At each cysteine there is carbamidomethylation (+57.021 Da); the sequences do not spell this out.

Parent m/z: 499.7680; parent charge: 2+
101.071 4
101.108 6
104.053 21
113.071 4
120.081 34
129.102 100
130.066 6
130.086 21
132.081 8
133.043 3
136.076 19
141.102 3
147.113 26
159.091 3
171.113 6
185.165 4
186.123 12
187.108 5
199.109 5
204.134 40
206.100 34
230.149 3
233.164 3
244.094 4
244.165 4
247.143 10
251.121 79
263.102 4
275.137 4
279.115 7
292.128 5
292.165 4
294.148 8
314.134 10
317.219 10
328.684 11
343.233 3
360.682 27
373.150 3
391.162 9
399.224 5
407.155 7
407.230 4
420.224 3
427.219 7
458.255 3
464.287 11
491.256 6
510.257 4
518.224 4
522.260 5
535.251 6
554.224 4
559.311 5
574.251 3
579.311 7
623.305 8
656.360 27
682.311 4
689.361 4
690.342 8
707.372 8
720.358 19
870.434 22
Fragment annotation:
m/z 147.113: y1
m/z 204.134: y2
m/z 317.219: y3
m/z 464.287: y4
m/z 579.311: y5
m/z 707.372: y6
m/z 870.434: y7
m/z 292.165: b2
m/z 420.224: b3
m/z 535.251: b4
m/z 129.102: y1-H2O
m/z 130.086: y1-NH3
m/z 186.123: y2-H2O
m/z 187.108: y2-NH3
m/z 689.361: y6-H2O
m/z 690.342: y6-NH3
m/z 275.137: b2-NH3
m/z 518.224: b4-NH3
m/z 101.108: a1
m/z 491.256: p-NH3²⁺
m/z 391.162: int(QDF)
m/z 407.155: int(YQD)
m/z 554.224: int(YQDF)
m/z 101.071: immonium Q
m/z 120.081: immonium F
m/z 136.076: immonium Y
Suggested sequence: KYQDFLGK 0.99
Mods: none | Formula: C47H71N11O13 | Calculated mass: 997.5233 Da | Error: -1.8 ppm | Backbone bonds with an ion: 7 of 7 | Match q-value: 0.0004 | Neutral mass: 997.521 Da | Order taken from the database: none

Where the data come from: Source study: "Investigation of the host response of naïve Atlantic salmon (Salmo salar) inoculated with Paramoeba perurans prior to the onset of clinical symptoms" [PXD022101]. Sample: Salmo salar. Recorded for this sample: material: blood serum. Protease for the digest: trypsin. The mass spectrometer used was Q Exactive, with HCD as the fragmentation method.